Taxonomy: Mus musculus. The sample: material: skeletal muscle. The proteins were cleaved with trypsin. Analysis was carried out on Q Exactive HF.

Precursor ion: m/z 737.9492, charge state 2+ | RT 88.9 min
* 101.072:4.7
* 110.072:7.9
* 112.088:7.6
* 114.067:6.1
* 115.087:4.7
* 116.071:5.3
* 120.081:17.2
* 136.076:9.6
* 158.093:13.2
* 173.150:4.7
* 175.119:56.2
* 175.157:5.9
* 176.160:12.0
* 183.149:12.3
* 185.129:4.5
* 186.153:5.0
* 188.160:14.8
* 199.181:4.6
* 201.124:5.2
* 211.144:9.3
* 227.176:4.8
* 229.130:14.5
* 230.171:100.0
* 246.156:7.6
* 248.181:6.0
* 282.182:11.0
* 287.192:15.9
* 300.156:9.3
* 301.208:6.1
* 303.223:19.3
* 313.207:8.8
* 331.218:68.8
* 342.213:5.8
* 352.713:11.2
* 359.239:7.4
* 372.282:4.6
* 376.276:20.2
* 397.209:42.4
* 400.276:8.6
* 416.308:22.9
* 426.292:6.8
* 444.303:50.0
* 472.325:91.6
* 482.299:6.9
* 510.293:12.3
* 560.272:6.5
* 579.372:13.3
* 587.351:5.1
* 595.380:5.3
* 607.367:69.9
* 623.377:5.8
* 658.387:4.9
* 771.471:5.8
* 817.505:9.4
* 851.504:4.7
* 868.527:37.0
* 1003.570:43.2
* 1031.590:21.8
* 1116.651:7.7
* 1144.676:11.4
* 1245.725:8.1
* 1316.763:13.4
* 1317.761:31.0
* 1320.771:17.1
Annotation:
175.119 y1
246.156 y2
359.239 y3
472.325 y4
587.351 y5
658.387 y6
771.471 y7
868.527 y8
1031.590 y9
1144.676 y10
331.218 b1
444.303 b2
607.367 b3
817.505 b5
1003.570 b7
1116.651 b8
158.093 y1-NH3
229.130 y2-NH3
342.213 y3-NH3
851.504 y8-NH3
426.292 b2-H2O
303.223 a1
416.308 a2
579.372 a3
183.149 int. PL-CO
185.129 int. LA
199.181 int. LL-CO
211.144 int. PL
227.176 int. LL
282.182 int. PLA
300.156 int. LAD
397.209 int. PLAD
510.293 int. PLADL
623.377 int. PLADLL
112.088 imm(R-NH3)
136.076 imm(Y)
230.171 intact tag
Leading candidate: (+229.16)-TIYPLADLLAR (confidence 99%)
Calculated mass: 1473.8758 Da; Precursor error: +5.4 ppm; Share of listed intensity explained: 76%; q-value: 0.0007; Stretches of unproven order: none